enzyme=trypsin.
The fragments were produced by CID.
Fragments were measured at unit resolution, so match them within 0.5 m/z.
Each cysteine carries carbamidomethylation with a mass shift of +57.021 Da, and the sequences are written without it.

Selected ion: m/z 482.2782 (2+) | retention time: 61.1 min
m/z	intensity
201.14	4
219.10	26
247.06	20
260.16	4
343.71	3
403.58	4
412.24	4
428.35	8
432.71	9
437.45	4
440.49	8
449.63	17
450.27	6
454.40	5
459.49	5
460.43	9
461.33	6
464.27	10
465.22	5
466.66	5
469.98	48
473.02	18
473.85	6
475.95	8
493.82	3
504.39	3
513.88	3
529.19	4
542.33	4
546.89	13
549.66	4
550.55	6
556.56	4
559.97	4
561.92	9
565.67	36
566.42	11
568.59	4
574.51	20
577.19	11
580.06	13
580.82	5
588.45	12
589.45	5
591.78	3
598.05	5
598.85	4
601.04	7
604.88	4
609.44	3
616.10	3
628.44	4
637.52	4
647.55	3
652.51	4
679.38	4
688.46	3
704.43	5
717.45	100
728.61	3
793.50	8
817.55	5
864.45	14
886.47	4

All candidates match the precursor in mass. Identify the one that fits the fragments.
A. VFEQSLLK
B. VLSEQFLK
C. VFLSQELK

A.

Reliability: 90%
Other possibilities: FVTNELLK 5%
Ion assignments (top candidate): 219.10 = a2, 247.06 = b2, 260.16 = y2, 432.71 = y7^2+, 460.43 = y4, 504.39 = b4, 588.45 = y5, 589.45 = y5 13C, 704.43 = b6, 717.45 = y6, 817.55 = b7, 864.45 = y7